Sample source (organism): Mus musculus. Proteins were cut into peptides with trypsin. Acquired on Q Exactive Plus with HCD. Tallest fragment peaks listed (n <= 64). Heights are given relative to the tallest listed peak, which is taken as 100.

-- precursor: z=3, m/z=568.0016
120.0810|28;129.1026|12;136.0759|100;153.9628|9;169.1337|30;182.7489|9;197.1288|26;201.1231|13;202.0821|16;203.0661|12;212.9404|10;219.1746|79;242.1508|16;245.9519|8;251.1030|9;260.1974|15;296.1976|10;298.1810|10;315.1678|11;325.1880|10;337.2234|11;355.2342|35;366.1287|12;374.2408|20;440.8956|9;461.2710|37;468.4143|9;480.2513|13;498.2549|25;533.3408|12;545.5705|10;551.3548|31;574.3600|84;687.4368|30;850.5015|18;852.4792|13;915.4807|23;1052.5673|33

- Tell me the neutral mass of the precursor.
  (m/z − 1.00728) × 3 = 1700.983 Da.

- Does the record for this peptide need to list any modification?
  No modification to report.

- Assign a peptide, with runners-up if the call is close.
  QLIPVVSDYLLSNLK
How sure: 0.99

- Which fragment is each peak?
  - 129.1026: y1-H2O
- 136.0759: Y immonium
- 169.1337: PV-CO internal
- 197.1288: PV internal
- 201.1231: LS internal
- 202.0821: SN internal
- 203.0661: SD internal
- 242.1508: b2
- 260.1974: y2
- 296.1976: PVV internal
- 315.1678: LSN internal
- 337.2234: b3-H2O
- 355.2342: b3
- 366.1287: SDY internal
- 374.2408: y3
- 461.2710: y4
- 498.2549: PVVSD internal
- 533.3408: b5-H2O
- 551.3548: b5
- 574.3600: y5
- 687.4368: y6
- 850.5015: y7
- 852.4792: b8
- 1052.5673: y9

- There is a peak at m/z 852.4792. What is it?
  At m/z 852.4792: b8, corresponding to the first 8 residues (QLIPVVSD), charge 1+.

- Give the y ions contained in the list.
  y2, y3, y4, y5, y6, y7 and y9.

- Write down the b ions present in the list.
  b2, b3, b5 and b8.